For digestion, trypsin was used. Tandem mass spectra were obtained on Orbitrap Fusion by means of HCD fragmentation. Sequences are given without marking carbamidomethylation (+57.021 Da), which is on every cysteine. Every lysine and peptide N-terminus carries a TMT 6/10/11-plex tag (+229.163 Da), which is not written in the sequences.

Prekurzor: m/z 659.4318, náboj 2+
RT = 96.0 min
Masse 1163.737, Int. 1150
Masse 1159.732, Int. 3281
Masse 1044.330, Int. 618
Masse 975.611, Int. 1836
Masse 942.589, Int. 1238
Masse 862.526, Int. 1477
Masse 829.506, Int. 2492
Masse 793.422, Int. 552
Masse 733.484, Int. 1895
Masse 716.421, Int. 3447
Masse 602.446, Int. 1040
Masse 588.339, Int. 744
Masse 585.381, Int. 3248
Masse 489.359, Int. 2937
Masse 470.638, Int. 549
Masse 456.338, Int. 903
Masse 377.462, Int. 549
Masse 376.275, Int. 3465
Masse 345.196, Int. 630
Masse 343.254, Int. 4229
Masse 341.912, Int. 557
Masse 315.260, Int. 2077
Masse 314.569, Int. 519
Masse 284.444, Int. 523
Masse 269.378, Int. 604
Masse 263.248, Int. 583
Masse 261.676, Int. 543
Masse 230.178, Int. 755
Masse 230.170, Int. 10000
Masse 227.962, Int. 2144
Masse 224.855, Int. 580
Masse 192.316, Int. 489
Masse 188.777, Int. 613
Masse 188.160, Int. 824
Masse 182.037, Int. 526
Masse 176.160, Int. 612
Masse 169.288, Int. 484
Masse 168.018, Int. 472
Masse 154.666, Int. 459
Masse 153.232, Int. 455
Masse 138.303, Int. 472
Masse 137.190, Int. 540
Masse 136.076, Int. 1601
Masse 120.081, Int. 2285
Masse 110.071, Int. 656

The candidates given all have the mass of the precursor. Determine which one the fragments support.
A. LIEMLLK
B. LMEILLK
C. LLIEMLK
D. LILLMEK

Selected: A, LIEMLLK. A count of matched b and y ions gives 12 for A, 8 for B, 8 for C and 6 for D.

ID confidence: 99%
Labelled peaks:
y1: 376.275
y2: 489.359
y3: 602.446
y4: 733.484
y5: 862.526
y6: 975.611
b1: 343.254
b2: 456.338
b3: 585.381
b4: 716.421
b5: 829.506
b6: 942.589
a1: 315.260
intact tag: 230.170